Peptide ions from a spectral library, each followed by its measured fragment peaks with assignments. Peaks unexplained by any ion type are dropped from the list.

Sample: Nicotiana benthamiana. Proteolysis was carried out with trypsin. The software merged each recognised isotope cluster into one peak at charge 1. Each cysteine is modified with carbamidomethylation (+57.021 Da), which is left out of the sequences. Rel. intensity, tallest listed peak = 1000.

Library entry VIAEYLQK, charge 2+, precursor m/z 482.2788
(101.071 89) [imm. Q]
(102.055 73) [imm. E]
(129.102 109) [y1-H2O+]
(130.086 38) [y1-NH3+]
(136.076 146) [imm. Y]
(147.113 87) [y1+]
(157.133 40) [IA-CO internal]
(173.092 52) [AE-CO internal]
(185.129 28) [IA internal]
(185.165 890) [a2+]
(201.087 79) [AE internal]
(213.160 225) [b2+]
(242.150 28) [LQ internal]
(257.161 50) [y2-H2O+]
(258.145 84) [y2-NH3+]
(275.171 116) [y2+]
(284.197 25) [b3+]
(364.150 150) [AEY internal]
(388.255 82) [y3+]
(477.234 77) [IAEY internal]
(551.318 139) [y4+]
(680.362 109) [y5+]
(751.398 1000) [y6+]
(864.481 151) [y7+]
Match probability: 0.99

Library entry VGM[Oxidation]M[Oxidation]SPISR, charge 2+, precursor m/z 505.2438
(129.102 381) [a2+]
(157.097 192) [b2+]
(175.119 246) [y1+]
(201.124 69) [IS internal]
(205.064 226) [GM[Oxidation] internal]
(240.134 62) [b3-CH4SO+]
(262.151 311) [y2+]
(295.079 67) [M[Oxidation]M[Oxidation] internal]
(304.132 202) [b3+]
(353.683 68) [y6++]
(472.287 766) [y4+]
(496.238 70) [precursor-H2O++]
(541.308 70) [y5-H2O+]
(559.319 818) [y5+]
(642.356 320) [y6-CH4SO+]
(688.344 103) [y6-H2O+]
(706.355 1000) [y6+]
(789.392 288) [y7-CH4SO+]
(846.413 930) [y8-CH4SO+]
(853.390 700) [y7+]
(892.405 87) [y8-H2O+]
(910.411 932) [y8+]
Match probability: 0.99

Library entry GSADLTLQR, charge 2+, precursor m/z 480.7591
(101.071 490) [imm. Q]
(117.066 155) [a2+]
(145.061 221) [b2+]
(175.119 657) [y1+]
(198.087 305) [b3-H2O+]
(331.125 102) [b4+]
(416.262 322) [y3+]
(517.308 1000) [y4+]
(630.393 557) [y5+]
(745.420 839) [y6+]
(816.455 513) [y7+]
Match probability: 0.99

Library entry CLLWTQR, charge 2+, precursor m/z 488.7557
(101.071 57) [imm. Q]
(133.043 127) [a1+]
(158.092 37) [y1-NH3+]
(159.091 56) [imm. W]
(175.119 208) [y1+]
(246.127 840) [a2+]
(274.122 338) [b2+]
(287.139 34) [y4-NH3++]
(300.171 35) [LW internal]
(303.178 33) [y2+]
(387.205 127) [b3+]
(404.225 190) [y3+]
(590.304 609) [y4+]
(703.388 1000) [y5+]
(816.474 90) [y6+]
Match probability: 0.99